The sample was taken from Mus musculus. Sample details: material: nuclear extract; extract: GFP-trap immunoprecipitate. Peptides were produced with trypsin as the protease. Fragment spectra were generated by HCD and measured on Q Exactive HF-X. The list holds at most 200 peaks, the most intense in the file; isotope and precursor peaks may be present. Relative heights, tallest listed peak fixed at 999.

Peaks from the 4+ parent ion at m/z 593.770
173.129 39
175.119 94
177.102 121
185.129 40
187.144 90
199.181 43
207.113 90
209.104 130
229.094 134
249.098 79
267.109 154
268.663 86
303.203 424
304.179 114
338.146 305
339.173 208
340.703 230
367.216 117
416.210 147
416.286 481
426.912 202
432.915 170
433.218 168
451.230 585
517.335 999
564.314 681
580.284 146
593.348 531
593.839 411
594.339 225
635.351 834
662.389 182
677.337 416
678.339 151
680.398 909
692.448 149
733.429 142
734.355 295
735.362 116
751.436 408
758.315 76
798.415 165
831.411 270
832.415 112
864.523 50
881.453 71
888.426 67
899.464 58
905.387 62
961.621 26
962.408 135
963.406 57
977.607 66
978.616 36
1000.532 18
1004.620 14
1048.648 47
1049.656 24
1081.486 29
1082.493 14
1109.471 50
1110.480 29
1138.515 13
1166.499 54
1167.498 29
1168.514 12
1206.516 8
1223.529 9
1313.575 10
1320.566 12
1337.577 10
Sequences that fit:
1. GGNFGFGDSRGGGGNFGPGPGSNFR (0.90)
Modifications: none; Elemental formula: C102H142N34O33; Calculated monoisotopic mass: 2371.0479 Da; Source protein: Heterogeneous nuclear ribonucleoproteins A2/B1 (Hnrnpa2b1, O88569); Protein's organism: Mus musculus; Order not fixed by the main ion series: G1-N3, F4-G12, N15-F16, G21-F24
Labelled peaks: y1 +R 175.119; y5 580.284; y6 +P 677.337; y6^2+ 339.173; y7 +G 734.355; y8 +P 831.411; y8^2+ 416.210; y9 +G 888.426; b3 +GGN 229.094; b12 1109.471; b13 +G 1166.499; b14 +G 1223.529; y2-H2O 304.179; a12 1081.486; y6 isotope 678.339; y7 isotope 735.362; y8 isotope 832.415; a12 isotope 1082.493; b12 isotope 1110.480; b13 isotope 1167.498